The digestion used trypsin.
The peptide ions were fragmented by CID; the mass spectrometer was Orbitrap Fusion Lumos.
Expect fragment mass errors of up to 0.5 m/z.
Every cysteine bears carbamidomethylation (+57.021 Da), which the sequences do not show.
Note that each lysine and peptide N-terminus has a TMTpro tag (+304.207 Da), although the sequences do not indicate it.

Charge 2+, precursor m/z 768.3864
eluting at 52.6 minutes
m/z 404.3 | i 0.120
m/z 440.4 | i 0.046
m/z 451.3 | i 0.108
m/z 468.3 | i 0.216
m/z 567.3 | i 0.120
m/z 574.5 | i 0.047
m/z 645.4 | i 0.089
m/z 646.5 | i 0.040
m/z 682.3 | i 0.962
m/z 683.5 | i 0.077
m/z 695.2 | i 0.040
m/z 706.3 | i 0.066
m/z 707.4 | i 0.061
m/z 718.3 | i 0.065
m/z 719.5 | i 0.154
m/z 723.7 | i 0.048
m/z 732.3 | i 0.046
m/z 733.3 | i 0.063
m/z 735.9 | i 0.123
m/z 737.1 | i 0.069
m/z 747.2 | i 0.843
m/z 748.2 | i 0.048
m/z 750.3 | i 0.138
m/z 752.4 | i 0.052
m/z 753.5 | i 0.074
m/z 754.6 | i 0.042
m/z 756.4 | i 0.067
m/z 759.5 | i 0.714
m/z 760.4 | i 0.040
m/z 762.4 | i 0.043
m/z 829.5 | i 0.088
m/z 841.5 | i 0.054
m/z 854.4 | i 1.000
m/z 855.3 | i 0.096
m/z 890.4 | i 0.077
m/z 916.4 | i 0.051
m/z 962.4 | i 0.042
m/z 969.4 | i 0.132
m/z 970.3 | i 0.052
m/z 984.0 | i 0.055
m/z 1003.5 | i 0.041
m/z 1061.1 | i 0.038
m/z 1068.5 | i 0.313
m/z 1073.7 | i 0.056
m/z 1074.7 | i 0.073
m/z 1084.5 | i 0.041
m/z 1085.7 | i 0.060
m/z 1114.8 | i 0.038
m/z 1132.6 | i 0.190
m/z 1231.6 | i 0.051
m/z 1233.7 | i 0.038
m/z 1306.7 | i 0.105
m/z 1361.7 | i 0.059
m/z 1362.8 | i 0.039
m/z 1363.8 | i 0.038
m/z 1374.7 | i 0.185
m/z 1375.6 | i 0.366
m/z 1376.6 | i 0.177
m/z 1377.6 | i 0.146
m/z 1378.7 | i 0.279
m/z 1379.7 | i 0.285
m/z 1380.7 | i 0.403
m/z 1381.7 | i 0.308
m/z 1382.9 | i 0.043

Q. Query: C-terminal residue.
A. R, arginine.

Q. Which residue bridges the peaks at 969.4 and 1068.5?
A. The distance between the peaks is 99.1, which fits the residue mass of valine (V), 99.1.

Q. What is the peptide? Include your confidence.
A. YVDFSSETQR 99%

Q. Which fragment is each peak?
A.
404.3: y3
440.4: a1
468.3: b1
567.3: b2
682.3: b3
683.5: b3 isotope
759.5: p-H2O 2+
829.5: b4
854.4: y7
855.3: y7 isotope
916.4: b5
969.4: y8
970.3: y8 isotope
1003.5: b6
1068.5: y9
1132.6: b7
1233.7: b8
1361.7: b9
1362.8: b9 isotope

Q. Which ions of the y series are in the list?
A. y3, y7, y8 and y9.